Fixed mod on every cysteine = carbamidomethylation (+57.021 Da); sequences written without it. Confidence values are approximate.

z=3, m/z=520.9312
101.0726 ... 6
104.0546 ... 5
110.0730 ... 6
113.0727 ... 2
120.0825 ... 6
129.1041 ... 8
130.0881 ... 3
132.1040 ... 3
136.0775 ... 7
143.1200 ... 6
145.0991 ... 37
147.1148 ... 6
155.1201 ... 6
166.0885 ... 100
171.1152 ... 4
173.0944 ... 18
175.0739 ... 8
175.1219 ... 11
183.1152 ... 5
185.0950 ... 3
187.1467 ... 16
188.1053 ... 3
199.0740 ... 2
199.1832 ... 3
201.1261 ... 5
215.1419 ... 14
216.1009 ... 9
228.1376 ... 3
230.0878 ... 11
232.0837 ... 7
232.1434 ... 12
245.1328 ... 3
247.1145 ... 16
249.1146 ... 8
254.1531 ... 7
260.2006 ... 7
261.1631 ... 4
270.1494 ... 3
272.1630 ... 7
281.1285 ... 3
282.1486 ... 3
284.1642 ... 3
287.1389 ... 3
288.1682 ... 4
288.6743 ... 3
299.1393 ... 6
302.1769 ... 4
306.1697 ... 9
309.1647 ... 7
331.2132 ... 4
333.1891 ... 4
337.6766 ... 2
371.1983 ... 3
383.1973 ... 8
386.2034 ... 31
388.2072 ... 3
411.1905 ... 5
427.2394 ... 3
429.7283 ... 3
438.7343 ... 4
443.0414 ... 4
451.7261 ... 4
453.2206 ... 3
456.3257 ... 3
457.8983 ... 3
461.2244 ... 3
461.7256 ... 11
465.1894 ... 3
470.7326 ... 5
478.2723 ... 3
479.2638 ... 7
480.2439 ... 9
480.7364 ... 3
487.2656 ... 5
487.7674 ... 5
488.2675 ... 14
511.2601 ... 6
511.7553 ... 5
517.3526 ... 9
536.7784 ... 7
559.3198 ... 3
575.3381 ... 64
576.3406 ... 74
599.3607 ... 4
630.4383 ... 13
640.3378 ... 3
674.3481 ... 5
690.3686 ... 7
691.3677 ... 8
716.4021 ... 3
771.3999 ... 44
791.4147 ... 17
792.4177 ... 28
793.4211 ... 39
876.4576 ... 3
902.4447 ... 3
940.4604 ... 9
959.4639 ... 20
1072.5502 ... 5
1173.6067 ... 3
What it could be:
1. TANTTIGMPGHFSAR	0.99
Mods: none
Monoisotopic mass: 1559.7515 Da
Precursor error: +13.0 ppm
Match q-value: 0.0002
Organism: Carnobacterium maltaromaticum
Precursor neutral mass: 1559.772 Da
Labelled peaks:
- 175.1219: y1
- 333.1891: y3
- 309.1647: y5 2+
- 674.3481: y6
- 337.6766: y6 2+
- 771.3999: y7
- 386.2034: y7 2+
- 902.4447: y8
- 451.7261: y8 2+
- 959.4639: y9
- 1072.5502: y10
- 536.7784: y10 2+
- 1173.6067: y11
- 173.0944: b2
- 287.1389: b3
- 145.0991: a2
- 254.1531: int TIG-H2O
- 272.1630: int TIG
- 104.0546: immonium M
- 110.0730: immonium H
- 120.0825: immonium F

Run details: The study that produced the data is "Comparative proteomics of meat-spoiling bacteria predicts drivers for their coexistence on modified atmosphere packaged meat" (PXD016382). Sample details: material: bacterial cells; medium: meat simulation medium; time: exponential growth phase. The digesting enzyme was trypsin. How were the spectra acquired? On Q Exactive HF-X, using HCD.